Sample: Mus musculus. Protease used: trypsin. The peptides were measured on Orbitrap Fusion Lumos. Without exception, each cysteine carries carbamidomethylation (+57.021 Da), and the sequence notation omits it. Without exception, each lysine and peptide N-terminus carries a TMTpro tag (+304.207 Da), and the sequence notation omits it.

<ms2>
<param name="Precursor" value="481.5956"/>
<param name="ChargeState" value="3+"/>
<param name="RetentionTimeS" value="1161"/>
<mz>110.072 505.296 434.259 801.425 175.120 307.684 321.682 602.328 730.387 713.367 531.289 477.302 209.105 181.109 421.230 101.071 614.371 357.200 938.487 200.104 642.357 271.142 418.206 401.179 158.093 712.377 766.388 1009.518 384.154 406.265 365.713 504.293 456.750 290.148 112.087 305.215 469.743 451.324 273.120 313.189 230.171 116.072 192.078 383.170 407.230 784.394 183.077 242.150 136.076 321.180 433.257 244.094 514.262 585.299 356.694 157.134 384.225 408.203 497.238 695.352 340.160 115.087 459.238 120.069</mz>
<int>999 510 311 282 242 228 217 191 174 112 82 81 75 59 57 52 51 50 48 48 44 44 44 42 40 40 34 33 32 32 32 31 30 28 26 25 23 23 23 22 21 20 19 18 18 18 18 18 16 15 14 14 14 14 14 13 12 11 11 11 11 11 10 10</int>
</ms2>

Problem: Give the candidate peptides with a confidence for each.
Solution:
  EAHAQALQDR, probability 0.99

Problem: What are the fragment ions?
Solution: 110.072: imm(H), 505.296: b2, 434.259: b1, 801.425: y7, 175.120: y1, 321.682: b3^2, 602.328: y5, 730.387: y6, 713.367: y6-17, 531.289: y4, 477.302: a2, 209.105: internal AH, 181.109: internal AH-28, 421.230: b5^2, 101.071: imm(Q), 357.200: b4^2, 938.487: y8, 200.104: internal AQ, 642.357: b3, 271.142: internal AQA, 418.206: y3, 401.179: y3-17, 158.093: y1-17, 712.377: y6-18, 1009.518: y9, 406.265: a1, 456.750: b6^2, 290.148: y2, 112.087: imm(R-17), 305.215: intact tag, 469.743: y8^2, 273.120: y2-17, 313.189: internal QAL, 784.394: y7-17, 242.150: internal LQ, 244.094: internal QD, 514.262: y4-17, 585.299: y5-17, 356.694: y6-18^2, 384.225: internal AQAL, 408.203: internal AHAQ

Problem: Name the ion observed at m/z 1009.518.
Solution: The identity of the m/z 1009.518 peak is y9: the last 9 residues (AHAQALQDR), charge 1+.

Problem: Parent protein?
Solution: Rootletin (Crocc, Q8CJ40), residues 1669 to 1678.